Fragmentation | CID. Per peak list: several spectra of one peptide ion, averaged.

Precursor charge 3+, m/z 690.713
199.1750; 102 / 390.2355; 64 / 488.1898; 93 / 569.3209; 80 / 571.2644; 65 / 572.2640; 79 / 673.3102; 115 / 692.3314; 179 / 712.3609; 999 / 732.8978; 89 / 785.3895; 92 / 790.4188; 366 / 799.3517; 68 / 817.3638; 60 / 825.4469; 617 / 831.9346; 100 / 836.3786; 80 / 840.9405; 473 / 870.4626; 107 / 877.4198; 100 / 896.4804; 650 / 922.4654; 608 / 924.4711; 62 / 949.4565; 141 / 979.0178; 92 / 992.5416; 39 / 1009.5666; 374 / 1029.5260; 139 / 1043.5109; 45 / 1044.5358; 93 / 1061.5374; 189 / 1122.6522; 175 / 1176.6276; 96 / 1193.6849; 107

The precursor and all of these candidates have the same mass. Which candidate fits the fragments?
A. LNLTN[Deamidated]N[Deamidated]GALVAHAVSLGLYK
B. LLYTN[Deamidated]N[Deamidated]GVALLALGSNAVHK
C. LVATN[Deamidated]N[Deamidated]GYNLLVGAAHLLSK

B; LLYTN[Deamidated]N[Deamidated]GVALLALGSNAVHK.

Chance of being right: 0.99
Fragment annotation:
- y7, 712.3609
- y8, 825.4469
- y9, 896.4804
- y10, 1009.5666
- y11, 1122.6522
- y12, 1193.6849
- y15²⁺, 732.8978
- y16²⁺, 790.4188
- y17²⁺, 840.9405
- y18²⁺, 922.4654
- y19²⁺, 979.0178
- b3, 390.2355
- b8, 877.4198
- b10, 1061.5374
- y10-NH3, 992.5416
- y17-H2O²⁺, 831.9346
- b10-H2O, 1043.5109
- a2, 199.1750